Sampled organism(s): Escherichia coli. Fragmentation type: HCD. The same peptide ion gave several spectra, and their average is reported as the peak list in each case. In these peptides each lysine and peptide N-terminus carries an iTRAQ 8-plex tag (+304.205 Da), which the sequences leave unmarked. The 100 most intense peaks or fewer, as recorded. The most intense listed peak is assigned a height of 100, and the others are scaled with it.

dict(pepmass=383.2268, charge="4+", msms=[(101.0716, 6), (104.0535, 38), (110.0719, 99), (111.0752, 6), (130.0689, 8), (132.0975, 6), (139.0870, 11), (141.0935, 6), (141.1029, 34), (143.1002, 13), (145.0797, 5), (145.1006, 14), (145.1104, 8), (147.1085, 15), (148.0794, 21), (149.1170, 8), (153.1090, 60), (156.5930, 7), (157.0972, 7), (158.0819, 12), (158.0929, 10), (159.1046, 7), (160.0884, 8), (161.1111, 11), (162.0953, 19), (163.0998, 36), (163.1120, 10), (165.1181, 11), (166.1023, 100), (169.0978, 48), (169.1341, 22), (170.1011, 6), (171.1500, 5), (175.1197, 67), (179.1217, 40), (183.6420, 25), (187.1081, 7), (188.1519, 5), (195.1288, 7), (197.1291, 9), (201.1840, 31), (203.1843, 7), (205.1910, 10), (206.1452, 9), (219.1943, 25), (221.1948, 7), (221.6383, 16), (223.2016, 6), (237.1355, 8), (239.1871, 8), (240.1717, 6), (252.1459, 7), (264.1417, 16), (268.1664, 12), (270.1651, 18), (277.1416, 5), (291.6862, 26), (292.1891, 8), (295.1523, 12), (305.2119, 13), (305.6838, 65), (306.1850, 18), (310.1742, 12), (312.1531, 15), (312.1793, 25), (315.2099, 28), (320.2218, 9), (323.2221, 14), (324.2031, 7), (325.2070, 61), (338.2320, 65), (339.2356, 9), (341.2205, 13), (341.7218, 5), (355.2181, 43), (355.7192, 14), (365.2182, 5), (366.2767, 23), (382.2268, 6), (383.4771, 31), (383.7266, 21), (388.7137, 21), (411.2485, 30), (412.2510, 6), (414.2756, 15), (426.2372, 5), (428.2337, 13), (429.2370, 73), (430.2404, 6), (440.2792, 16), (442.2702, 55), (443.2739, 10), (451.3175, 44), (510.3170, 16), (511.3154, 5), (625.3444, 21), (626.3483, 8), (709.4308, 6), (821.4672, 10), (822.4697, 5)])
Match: HPAVPVDVVHR, 0.99
Modifications: only the fixed ones | Formula: C62[13C]7H112N21[15N]O17 | Monoisotopic mass: 1528.8781 Da | Explained intensity: 34% | Bond coverage: 9 of 10 | Source protein: FKBP-type 22 kDa peptidyl-prolyl cis-trans isomerase (fklB, P0A9L3) | Position in protein: 50-60 | Organism: Escherichia coli | Residues whose order the peaks leave open: P5-V6
Marked peaks:
mz,ion
110.0719,Imm-H
111.0752,Imm-H isotope
148.0794,y2-NH3++
156.5930,y2++
158.0929,y1-NH3
175.1197,y1
221.6383,b1++
268.1664,internal PAV
270.1651,b2++
295.1523,y2-NH3
305.2119,cleaved tag
305.6838,b3++
306.1850,b3++ isotope
312.1531,internal PVD
312.1793,y2
355.2181,b4++
355.7192,b4++ isotope
365.2182,internal PAVP
411.2485,y3
412.2510,y3 isotope
414.2756,a1
442.2702,b1
443.2739,b1 isotope
510.3170,y4
511.3154,y4 isotope
625.3444,y5
626.3483,y5 isotope
709.4308,b4
821.4672,y7
822.4697,y7 isotope